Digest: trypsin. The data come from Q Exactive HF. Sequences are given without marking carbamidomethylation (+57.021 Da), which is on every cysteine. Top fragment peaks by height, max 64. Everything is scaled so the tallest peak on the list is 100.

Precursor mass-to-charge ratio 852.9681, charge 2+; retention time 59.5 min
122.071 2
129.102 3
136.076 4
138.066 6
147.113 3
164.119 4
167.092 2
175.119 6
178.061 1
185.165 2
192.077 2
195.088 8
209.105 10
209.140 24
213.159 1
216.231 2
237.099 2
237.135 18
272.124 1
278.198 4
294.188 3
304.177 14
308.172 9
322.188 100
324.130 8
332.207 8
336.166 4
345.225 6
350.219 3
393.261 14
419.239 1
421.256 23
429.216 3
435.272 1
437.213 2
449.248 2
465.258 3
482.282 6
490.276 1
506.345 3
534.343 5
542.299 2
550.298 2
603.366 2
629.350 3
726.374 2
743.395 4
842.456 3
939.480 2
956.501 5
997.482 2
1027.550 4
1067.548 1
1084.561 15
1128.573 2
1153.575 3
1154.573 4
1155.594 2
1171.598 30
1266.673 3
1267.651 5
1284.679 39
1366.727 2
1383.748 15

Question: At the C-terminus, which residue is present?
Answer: That is arginine (R).

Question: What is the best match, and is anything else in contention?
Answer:
* LAHVLSGANVNFHGLR | high, 99%

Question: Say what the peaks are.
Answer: 167.092 [internal-HG-CO]; 175.119 [y(1)]; 185.165 [internal-VL-CO]; 195.088 [internal-HG]; 209.105 [internal-AH]; 209.140 [internal-HV-CO]; 213.159 [internal-VL]; 237.135 [internal-HV]; 294.188 [a(3)]; 304.177 [b(3)-H2O]; 308.172 [internal-AHV]; 322.188 [b(3)]; 345.225 [y(3)]; 350.219 [internal-HVL]; 393.261 [a(4)]; 421.256 [b(4)]; 465.258 [y(4)-NH3]; 482.282 [y(4)]; 506.345 [a(5)]; 534.343 [b(5)]; 603.366 [b(6)-H2O]; 629.350 [y(5)]; 726.374 [y(6)-NH3]; 743.395 [y(6)]; 842.456 [y(7)]; 939.480 [y(8)-NH3]; 956.501 [y(8)]; 1027.550 [y(9)]; 1067.548 [y(10)-NH3]; 1084.561 [y(10)]; 1153.575 [y(11)-H2O]; 1154.573 [y(11)-NH3]; 1171.598 [y(11)]; 1266.673 [y(12)-H2O]; 1267.651 [y(12)-NH3]; 1284.679 [y(12)]; 1366.727 [y(13)-NH3]; 1383.748 [y(13)]